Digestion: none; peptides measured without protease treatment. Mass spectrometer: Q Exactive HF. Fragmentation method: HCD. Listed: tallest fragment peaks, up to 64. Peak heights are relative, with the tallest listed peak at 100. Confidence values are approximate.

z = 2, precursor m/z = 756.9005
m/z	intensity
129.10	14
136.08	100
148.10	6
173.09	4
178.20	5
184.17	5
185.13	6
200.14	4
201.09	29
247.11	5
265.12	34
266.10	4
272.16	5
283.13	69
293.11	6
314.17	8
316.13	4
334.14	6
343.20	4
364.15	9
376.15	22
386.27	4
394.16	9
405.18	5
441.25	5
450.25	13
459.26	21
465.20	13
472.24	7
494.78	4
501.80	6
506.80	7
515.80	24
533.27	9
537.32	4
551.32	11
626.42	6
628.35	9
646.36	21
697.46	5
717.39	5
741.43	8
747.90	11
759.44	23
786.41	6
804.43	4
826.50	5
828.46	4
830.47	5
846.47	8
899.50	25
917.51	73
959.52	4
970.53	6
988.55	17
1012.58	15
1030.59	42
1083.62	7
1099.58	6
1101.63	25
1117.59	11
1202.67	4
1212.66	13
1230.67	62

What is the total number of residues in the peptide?
The peptide is 14 residues long.

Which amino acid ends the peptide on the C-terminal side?
Threonine, i.e. T.

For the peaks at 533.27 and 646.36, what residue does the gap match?
A difference of 113.09 is observed; it matches leucine or isoleucine (L/I), residue mass 113.08.

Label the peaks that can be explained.
y2 at 283.13; b3 at 334.14; b4 at 405.18; b5 at 533.27; b6 at 646.36; b7 at 759.44; b8 at 846.47; b9 at 917.51; b9^2+ at 459.26; b10 at 1030.59; b10^2+ at 515.80; b11 at 1101.63; b11^2+ at 551.32; b12 at 1230.67; y2-H2O at 265.12; y3-H2O at 394.16; y4-H2O at 465.20; b3-H2O at 316.13; b6-H2O at 628.35; b7-H2O at 741.43; b8-H2O at 828.46; b9-H2O at 899.50; b9-H2O^2+ at 450.25; b10-H2O at 1012.58; b10-H2O^2+ at 506.80; b11-H2O at 1083.62; b12-H2O at 1212.66; a12 at 1202.67; precursor-H2O^2+ at 747.90; internal AE-CO at 173.09; internal AI at 185.13; internal AK at 200.14; internal AE at 201.09; internal ISA at 272.16; internal EY at 293.11; internal IAE at 314.17; internal SAIA at 343.20; internal AEY at 364.15; imm Y at 136.08

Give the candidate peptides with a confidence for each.
EGFAKIISAIAEYT (99%)

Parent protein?
Uncharacterized protein (LOC112291799, A0A2K1JIX3), residues 66 to 79.

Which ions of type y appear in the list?
y2.

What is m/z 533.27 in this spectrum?
Peak at m/z 533.27, assigned b5: the first 5 residues (EGFAK), charge 1+.